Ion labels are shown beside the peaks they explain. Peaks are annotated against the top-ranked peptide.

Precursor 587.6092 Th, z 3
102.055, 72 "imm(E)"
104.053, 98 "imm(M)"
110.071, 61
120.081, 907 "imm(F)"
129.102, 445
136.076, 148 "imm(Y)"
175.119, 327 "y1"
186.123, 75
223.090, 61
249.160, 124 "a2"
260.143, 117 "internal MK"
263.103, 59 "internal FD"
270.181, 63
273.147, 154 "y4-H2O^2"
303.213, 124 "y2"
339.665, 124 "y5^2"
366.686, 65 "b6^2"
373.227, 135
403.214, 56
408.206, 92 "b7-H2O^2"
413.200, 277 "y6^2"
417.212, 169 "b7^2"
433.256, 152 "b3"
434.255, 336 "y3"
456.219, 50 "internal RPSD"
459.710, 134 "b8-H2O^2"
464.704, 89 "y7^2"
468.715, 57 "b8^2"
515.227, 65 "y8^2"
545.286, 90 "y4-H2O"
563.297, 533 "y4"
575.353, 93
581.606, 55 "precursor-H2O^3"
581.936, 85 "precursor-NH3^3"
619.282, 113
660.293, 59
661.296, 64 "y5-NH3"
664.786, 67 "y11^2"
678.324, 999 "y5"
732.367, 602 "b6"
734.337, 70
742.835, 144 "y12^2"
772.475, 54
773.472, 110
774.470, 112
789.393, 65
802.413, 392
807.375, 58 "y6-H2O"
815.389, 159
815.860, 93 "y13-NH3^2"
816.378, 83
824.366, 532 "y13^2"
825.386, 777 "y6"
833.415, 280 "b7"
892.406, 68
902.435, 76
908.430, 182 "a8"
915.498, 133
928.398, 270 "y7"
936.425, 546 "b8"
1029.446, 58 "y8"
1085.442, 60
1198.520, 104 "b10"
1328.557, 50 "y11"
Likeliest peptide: IYRPSDTCFDEMKR (confidence 99%)
Elemental formula: C75H117N21O24S2
Theoretical neutral mass: 1759.8022 Da
Precursor mass error: +2.0 ppm
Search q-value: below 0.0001
Protein match: Histidinol dehydrogenase (Amuc_1714, B2UMH6)
Position in protein: 3-16
Neutral mass: 1759.806 Da
Stretches of unproven order: P4-D6

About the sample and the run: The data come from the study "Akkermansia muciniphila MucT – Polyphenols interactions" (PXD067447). Origin (species): Akkermansia muciniphila ATCC BAA-835. The sample: strain: MucT (ATCC BAA-835); material: cells; medium: basal medium; treatment: vehicle control; time: 21 h. The protease here was trypsin. The mass spectrometer used was Orbitrap Exploris 480, with HCD as the fragmentation method.